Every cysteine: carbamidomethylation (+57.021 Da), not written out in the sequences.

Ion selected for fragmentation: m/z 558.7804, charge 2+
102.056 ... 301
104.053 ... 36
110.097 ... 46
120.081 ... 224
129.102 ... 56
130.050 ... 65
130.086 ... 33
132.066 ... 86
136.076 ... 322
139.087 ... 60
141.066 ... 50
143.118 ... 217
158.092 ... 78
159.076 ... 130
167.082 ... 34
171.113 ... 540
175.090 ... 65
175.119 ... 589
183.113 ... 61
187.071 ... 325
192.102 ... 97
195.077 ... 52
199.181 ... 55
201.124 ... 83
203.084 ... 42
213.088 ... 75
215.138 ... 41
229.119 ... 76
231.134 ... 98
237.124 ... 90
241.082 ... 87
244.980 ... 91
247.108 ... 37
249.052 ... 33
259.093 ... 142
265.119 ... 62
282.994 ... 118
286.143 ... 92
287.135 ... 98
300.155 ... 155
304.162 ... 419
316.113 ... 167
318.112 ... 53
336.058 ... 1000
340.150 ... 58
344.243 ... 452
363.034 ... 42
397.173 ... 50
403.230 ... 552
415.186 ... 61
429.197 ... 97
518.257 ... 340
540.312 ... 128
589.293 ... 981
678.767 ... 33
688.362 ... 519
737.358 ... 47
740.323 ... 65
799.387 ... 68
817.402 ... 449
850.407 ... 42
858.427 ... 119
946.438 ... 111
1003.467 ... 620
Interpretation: LGEEVADVER - very high
Modifications: none
Chemical formula: C46H77N13O19
Error: +0.3 ppm
Cleavages seen: 9 of 9
Annotated peaks: immonium E 102.056, a2 143.118, y1-NH3 158.092, internal-GE-CO 159.076, b2 171.113, y1 175.119, internal-GE 187.071, internal-EV-CO 201.124, internal-EV 229.119, internal-EE-H2O 241.082, internal-EE 259.093, y5-H2O^2+ 286.143, y2-NH3 287.135, b3 300.155, y2 304.162, internal-GEE 316.113, y3 403.230, b4 429.197, y4 518.257, y5 589.293, y6 688.362, y7-H2O 799.387, y7 817.402, y9 1003.467

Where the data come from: Digestion was done with trypsin. Mass spectrometer: Q Exactive. Where isotope peaks gave a fragment's charge, it was converted to its singly charged m/z.